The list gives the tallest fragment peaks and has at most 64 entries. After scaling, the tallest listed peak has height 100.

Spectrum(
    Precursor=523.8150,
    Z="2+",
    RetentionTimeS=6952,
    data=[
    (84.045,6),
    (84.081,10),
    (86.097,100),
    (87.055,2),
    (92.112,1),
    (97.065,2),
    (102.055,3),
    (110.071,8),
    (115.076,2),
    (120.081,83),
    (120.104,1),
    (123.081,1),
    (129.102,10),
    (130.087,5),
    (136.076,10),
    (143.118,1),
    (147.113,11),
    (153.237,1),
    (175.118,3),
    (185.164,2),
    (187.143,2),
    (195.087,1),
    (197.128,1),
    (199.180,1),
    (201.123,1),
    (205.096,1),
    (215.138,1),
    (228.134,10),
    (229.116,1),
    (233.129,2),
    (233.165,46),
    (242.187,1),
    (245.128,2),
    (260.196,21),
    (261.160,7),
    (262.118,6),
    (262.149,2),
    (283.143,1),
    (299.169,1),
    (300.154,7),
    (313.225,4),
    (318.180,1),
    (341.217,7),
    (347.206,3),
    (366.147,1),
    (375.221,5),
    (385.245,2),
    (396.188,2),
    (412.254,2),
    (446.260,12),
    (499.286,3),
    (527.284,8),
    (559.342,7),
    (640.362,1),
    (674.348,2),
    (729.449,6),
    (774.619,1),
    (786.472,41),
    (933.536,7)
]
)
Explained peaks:
147.113,y1
260.196,y2
375.221,y3
446.260,y4
559.342,y5
729.449,y7
786.472,y8
933.536,y9
261.160,b2
318.180,b3
129.102,y1-H2O
130.087,y1-NH3
242.187,y2-H2O
233.165,a2
201.123,DI-CO internal
205.096,FG internal
228.134,GGL internal
229.116,DI internal
262.118,FGG internal
300.154,IAD internal
341.217,GGLI internal
84.081,immonium K-NH3
86.097,immonium L/I
120.081,immonium F
Ranked matches:
1. LFGGLIADIK (near certain, 99%)
Share of listed intensity explained: 82%
Protein: Uncharacterized protein (MEDL_56150, A0A8S3UP95)
Location: 139-148
Stretches of unproven order: G4-L5

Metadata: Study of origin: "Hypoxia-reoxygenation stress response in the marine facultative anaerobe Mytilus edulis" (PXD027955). This sample is of Mytilus edulis origin. Experimental condition: material: digestive gland mitochondria; extract: phosphoprotein enrichment; treatment: hypoxia-reoxygenation (10 min anoxia, 15 min reoxygenation). The peptides come from proteins digested with trypsin. Instrument used: Q Exactive.